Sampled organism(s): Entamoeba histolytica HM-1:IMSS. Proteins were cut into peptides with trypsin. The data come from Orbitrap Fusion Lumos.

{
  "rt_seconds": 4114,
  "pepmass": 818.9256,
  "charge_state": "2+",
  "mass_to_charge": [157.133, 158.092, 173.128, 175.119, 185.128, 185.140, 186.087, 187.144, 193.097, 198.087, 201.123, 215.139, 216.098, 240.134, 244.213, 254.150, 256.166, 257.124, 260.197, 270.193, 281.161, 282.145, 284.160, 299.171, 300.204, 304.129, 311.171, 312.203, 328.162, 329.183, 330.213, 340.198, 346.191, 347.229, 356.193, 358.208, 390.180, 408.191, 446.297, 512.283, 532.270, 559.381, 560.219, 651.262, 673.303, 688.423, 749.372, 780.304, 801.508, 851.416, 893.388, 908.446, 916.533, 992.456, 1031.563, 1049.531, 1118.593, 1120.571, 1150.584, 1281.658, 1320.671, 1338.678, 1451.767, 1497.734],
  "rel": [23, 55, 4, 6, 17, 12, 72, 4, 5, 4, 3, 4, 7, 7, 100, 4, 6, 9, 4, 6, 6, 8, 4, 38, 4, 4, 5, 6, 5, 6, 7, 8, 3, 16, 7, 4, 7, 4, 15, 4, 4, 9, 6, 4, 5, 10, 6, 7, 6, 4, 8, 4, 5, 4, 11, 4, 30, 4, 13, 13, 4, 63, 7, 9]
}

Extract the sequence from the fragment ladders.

The neutral mass of the precursor (m/z 818.9256, 2+) is 1635.837 Da.

y-ion ladder, read starting at the C-terminus, from H2O plus a proton (19.018):
y2 260.197: +241.179 = perhaps K + L/I (order unknown)
y3 347.229: +87.032 = S
y4 446.297: +99.068 = V
y5 559.381: +113.084 = L/I
y6 688.423: +129.042 = E
y7 801.508: +113.085 = L/I
y8 916.533: +115.025 = D
y9 1031.563: +115.030 = D
y10 1118.593: +87.030 = S
y11 1281.658: +163.065 = Y
y12 1338.678: +57.020 = G
y13 1451.767: +113.089 = L/I
Last y ion to MH+: 185.08 = perhaps A + N, or G + Q (order unknown)

From a start of one proton (1.007), the b ions read from the N-terminal end:
b2 186.087: +185.080 = perhaps A + N, or G + Q (order unknown)
b3 299.171: +113.084 = L/I
b4 356.193: +57.022 = G

Reading, N- to C-terminus: [185.080 Da]LGYSDDLELVS[241.179 Da] (unresolved stretches are given as masses). Mass does not tell L from I, so L stands for either.

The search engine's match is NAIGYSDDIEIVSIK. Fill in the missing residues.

185.080: NA, 185.080 by calculation
241.179: IK, 241.179 by calculation
The peptide's calculated mass is 1635.836 Da.

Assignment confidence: secure, 99%
Peak assignments: 260.197 (y2); 347.229 (y3); 446.297 (y4); 559.381 (y5); 688.423 (y6); 801.508 (y7); 916.533 (y8); 1031.563 (y9); 1118.593 (y10); 1281.658 (y11); 1338.678 (y12); 1451.767 (y13); 186.087 (b2); 299.171 (b3); 356.193 (b4); 1320.671 (y12-H2O); 281.161 (b3-H2O); 282.145 (b3-NH3); 158.092 (a2); 157.133 (int(AI-CO)); 173.128 (int(SI-CO)); 185.128 (int(AI)); 201.123 (int(SI))